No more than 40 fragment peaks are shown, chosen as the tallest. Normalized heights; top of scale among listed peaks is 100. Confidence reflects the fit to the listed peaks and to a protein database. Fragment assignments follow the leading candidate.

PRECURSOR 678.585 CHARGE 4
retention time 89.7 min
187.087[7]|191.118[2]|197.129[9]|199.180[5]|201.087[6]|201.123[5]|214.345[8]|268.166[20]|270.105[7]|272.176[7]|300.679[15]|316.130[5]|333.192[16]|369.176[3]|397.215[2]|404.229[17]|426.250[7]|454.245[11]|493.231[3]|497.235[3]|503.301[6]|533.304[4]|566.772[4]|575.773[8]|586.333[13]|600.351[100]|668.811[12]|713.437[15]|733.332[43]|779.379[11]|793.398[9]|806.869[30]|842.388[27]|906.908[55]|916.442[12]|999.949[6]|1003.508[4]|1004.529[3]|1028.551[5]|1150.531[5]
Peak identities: 333.192 is y2 | 404.229 is y3 | 503.301 is y4 | 600.351 is y5 | 300.679 is y5(2+) | 713.437 is y6 | 1028.551 is y8 | 779.379 is b6 | 916.442 is b7 | 1150.531 is b9 | 575.773 is b9(2+) | 668.811 is b10(2+) | 733.332 is b11(2+) | 806.869 is b12(2+) | 842.388 is b13(2+) | 906.908 is b14(2+) | 999.949 is b15(2+) | 497.235 is b4-NH3 | 493.231 is b8-H2O(2+) | 566.772 is b9-H2O(2+) | 201.123 is a2 | 197.129 is internal-PV | 201.087 is internal-AE | 268.166 is internal-PVA | 316.130 is internal-WE | 454.245 is internal-PVAW
Best match: DLREQHHSFWEFAEWIPVAWK, almost certain
Mods: none; Molecular formula: C130H175N33O32; Monoisotopic mass: 2710.3081 Da; Intensity explained: 85%; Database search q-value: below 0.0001

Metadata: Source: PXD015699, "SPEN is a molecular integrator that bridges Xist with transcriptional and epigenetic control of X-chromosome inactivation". Organism(s): Mus musculus. The study asks how the Xist-binding protein SPEN mediates gene silencing during X-chromosome loss of activity in mouse embryos and embryonic stem cells. Proteomics after GFP-trap pull-down from nuclear extracts was used to identify protein partners of SPEN's SPOC domain. The sample: material: nuclear extract; extract: GFP-trap immunoprecipitate. Cleavage enzyme: trypsin. Setup: Q Exactive HF-X, HCD.